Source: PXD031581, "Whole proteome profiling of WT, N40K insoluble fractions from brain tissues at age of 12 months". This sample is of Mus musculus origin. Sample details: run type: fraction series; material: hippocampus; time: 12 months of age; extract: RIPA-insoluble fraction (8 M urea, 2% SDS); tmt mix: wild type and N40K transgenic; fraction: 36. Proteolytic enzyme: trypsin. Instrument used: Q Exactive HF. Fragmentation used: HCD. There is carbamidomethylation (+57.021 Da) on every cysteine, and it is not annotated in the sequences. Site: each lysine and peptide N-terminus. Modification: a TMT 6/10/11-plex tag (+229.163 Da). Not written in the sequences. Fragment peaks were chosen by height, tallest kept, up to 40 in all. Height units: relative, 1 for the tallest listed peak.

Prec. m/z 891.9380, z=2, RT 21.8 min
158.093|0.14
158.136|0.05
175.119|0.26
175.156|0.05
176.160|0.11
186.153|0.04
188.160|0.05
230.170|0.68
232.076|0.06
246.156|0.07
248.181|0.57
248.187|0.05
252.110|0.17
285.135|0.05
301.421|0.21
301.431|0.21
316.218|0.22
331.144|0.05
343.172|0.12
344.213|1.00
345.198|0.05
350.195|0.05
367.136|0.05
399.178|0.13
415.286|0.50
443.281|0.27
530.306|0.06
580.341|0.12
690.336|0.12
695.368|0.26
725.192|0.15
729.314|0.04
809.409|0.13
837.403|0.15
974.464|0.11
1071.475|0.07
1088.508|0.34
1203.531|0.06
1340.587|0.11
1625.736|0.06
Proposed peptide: NVHDNHFCAVNAR - confident
Mods: only the fixed ones; Bond coverage: 10 of 12; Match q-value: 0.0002; Observed mass: 1781.861 Da
Annotation: 344.213: b1, 230.170: whole tag, 415.286: a2, 1088.508: y9, 443.281: b2, 695.368: b4, 175.119: y1, 316.218: a1, 252.110: NH internal, 837.403: y7, 158.093: y1-NH3, 399.178: NHF internal, 809.409: b5, 690.336: y6, 343.172: y3-NH3, 580.341: b3, 974.464: y8, 1340.587: y11, 1071.475: y9-NH3, 246.156: y2, 1203.531: y10, 530.306: y5, 232.076: CA internal, 367.136: HDN internal, 331.144: CAV internal, 285.135: HF internal